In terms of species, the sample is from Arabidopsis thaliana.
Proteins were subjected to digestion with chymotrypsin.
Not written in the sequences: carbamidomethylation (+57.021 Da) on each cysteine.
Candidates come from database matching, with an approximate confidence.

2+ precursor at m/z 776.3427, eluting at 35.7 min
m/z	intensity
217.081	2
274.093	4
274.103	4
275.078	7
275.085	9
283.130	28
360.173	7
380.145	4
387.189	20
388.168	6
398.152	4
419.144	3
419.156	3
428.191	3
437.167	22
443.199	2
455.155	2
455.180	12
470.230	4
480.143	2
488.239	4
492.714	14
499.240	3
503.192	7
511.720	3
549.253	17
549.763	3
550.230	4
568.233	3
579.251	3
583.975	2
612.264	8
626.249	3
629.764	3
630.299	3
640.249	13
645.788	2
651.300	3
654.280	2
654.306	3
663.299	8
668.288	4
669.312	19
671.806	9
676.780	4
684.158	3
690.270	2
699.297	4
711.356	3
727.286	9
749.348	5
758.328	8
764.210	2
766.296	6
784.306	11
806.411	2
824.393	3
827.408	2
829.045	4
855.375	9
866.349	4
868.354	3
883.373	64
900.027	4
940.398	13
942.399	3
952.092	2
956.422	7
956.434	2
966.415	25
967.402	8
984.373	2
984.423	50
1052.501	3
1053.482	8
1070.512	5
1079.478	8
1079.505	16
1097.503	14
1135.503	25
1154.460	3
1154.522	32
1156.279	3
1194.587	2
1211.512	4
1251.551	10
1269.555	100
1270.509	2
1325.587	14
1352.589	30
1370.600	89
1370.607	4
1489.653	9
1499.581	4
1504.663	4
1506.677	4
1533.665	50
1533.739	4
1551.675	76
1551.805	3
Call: CGGIDHSGVTLGDTY (confidence 99%)
Molecular formula: C64H98N18O25S
Matched intensity: 69%
Observed mass: 1550.671 Da
Order not fixed by the main ion series: C1-G3
Annotation:
int(DT)	217.081
int(GDT)	274.103
b3	275.078
y2	283.130
a4	360.173
y3-H2O	380.145
int(TLGD)	387.189
b4	388.168
y3	398.152
y4-H2O	437.167
y4	455.180
b10++	492.714
b5	503.192
b11++	549.253
y12-H2O++	630.299
b6	640.249
y6-H2O	651.300
y6	669.312
b7	727.286
b8-H2O	766.296
b8	784.306
a9	855.375
b9	883.373
a10	956.422
b10-H2O	966.415
b10	984.423
b11-H2O	1079.505
b11	1097.503
b12	1154.522
b13-H2O	1251.551
b13	1269.555
b14-H2O	1352.589
b14	1370.600
prec	1551.675